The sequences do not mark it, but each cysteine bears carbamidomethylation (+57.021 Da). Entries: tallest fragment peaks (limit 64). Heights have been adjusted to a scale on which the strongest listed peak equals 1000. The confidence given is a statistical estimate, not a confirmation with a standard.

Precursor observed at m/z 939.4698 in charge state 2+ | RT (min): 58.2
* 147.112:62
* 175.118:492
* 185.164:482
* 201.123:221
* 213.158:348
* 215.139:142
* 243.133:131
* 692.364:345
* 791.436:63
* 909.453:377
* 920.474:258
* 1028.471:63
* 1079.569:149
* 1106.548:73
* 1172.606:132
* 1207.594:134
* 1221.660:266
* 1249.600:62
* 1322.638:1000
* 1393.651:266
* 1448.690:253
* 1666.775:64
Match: IVSNAADTWEVGEM[+15.9949]VIK (0.99)
Modified residues: oxidation on M14
Calculated mass: 1876.9241 Da
Precursor error: +0.5 ppm
Matched intensity: 56%
Peak assignments: 147.112 is y1, 185.164 is a2, 213.158 is b2, 692.364 is y6, 791.436 is y7, 920.474 is y8, 1106.548 is y9, 1207.594 is y10, 1322.638 is y11, 1393.651 is y12

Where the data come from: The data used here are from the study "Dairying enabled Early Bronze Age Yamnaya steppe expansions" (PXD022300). Ancient dental calculus from individuals of the western Eurasian steppe, from the Eneolithic to the Late Bronze Age, was analysed by shotgun palaeoproteomics. The aim was to detect dietary milk proteins and their animal source, and to test whether dairying began at the start of the Early Bronze Age. Each run is one individual's calculus extract. Sample conditions: organism: Homo sapiens; material: dental calculus (ancient). Digest: trypsin. The peptides were measured on Q Exactive HF.